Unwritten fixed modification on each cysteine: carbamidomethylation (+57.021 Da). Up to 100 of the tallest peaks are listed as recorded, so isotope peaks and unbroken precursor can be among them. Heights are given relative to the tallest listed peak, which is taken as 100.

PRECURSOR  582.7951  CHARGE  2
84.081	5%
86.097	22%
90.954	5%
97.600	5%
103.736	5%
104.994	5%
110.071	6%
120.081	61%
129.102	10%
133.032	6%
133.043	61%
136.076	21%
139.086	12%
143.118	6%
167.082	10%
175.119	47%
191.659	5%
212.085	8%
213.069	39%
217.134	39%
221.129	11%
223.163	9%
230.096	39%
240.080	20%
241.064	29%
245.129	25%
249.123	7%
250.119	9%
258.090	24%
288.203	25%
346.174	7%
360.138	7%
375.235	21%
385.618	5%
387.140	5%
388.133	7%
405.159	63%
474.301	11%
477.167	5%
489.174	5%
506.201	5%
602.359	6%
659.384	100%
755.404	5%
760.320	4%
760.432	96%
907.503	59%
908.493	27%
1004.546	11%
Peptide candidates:
1. CPFTGQVSIR (0.99)
Calculated mass: 1163.5757 Da | Matched intensity: 74% | Bonds covered: 9 of 9 | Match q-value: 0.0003 | Protein: Small ribosomal subunit protein uS17 N-terminal domain-containing protein (BJF96_g4375, A0A2J8F4N5) | Organism: Verticillium dahliae | Neutral mass: 1163.576 Da | Order not fixed by the main ion series: none
Peak identities: 86.10: L/I immonium, 120.08: F immonium, 133.04: a1, 175.12: y1, 217.13: internal-PF-CO, 221.13: internal-FT-CO, 230.10: a2, 240.08: b2-H2O, 245.13: internal-PF, 249.12: internal-FT, 258.09: b2, 288.20: y2, 346.17: internal-PFT, 375.24: y3, 405.16: b3, 474.30: y4, 506.20: b4, 602.36: y5, 659.38: y6, 760.43: y7, 907.50: y8, 1004.55: y9

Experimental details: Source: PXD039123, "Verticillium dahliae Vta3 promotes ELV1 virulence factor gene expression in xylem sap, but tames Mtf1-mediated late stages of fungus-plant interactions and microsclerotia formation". The sample material stems from Verticillium dahliae JR2. The peptides result from digestion with trypsin. Acquired on Q Exactive HF. These are deconvoluted peaks, so an ion of higher charge, the precursor included, can appear at its 1+ m/z.